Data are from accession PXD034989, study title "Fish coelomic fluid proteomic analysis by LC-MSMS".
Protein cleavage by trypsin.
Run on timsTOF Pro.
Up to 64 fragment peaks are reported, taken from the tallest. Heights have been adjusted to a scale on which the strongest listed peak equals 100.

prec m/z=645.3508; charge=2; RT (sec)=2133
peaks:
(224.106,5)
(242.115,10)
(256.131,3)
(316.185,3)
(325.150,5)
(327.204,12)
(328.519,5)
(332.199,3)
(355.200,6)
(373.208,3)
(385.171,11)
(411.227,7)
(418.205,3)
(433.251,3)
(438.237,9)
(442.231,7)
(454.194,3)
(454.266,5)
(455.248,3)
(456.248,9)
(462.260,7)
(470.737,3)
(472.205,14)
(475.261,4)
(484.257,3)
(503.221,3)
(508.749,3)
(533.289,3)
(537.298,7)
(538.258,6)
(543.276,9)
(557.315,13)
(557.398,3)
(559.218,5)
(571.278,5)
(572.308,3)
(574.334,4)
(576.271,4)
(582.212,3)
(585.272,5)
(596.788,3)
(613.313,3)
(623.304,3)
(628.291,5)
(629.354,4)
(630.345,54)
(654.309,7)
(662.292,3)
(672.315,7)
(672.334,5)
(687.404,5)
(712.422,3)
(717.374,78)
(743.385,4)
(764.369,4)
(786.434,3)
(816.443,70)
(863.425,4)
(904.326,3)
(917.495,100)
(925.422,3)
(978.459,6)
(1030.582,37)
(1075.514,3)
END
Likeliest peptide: GTTITVSPASEVK, confident, 99%
Chemical formula: C55H96N14O21; Monoisotopic mass: 1288.6874 Da; Error: -0.3 ppm; Share of listed intensity explained: 64%; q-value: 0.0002; Measured neutral mass: 1288.687 Da; Stretches of unproven order: G1-T3, S10-K13
Interpreted peaks: 462.26 [y4], 533.29 [y5], 630.35 [y6], 717.37 [y7], 816.44 [y8], 917.50 [y9], 1030.58 [y10], 373.21 [b4], 613.31 [y6-NH3], 557.32 [y11-H2O 2+], 242.12 [b3-H2O], 355.20 [b4-H2O], 456.25 [b5-H2O], 256.13 [int. SPA], 316.19 [int. TTI], 385.17 [int. PASE]